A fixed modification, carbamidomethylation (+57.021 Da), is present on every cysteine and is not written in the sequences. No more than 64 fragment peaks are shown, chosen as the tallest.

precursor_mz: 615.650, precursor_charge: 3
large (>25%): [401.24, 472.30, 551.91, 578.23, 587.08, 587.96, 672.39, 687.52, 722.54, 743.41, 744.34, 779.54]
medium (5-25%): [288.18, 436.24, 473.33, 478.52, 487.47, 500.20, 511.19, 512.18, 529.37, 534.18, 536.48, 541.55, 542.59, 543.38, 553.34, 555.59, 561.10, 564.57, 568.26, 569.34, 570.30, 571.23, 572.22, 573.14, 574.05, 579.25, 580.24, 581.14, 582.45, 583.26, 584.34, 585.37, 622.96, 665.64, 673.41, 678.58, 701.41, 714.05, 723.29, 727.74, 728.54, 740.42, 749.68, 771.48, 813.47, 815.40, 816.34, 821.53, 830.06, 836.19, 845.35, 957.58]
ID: DATNDKVTEQAAEAILR
Chance of being right: 99%
Other candidates: none in contention
Modified residues: none
Elemental formula: C76H129N23O30
Organism: Trypanosoma cruzi
Observed mass: 1843.928 Da
Order not shown by the fragments: D1-A2, T3-N4, D5-T8
Assigned peaks: 288.18: y2, 401.24: y3, 436.24: y8(2+), 472.30: y4, 473.33: y4 iso1, 551.91: b10(2+), 578.23: b11-H2O(2+), 587.08: b11(2+), 622.96: b12(2+), 672.39: y6, 673.41: y6 iso1, 687.52: b13(2+), 722.54: y13(2+), 743.41: y7, 779.54: y14(2+) or b15(2+), 830.06: y15(2+), 836.19: b16(2+), 845.35: b8

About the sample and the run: Organism: Trypanosoma cruzi Dm28c. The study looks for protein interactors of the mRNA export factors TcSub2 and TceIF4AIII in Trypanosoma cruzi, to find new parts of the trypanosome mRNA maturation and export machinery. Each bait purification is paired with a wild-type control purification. The sample: strain: Dm28c; genotype: wild type. enzyme=trypsin. What were the spectra measured on? LTQ Orbitrap XL ETD. The fragment scans are low resolution (about ±0.5 m/z).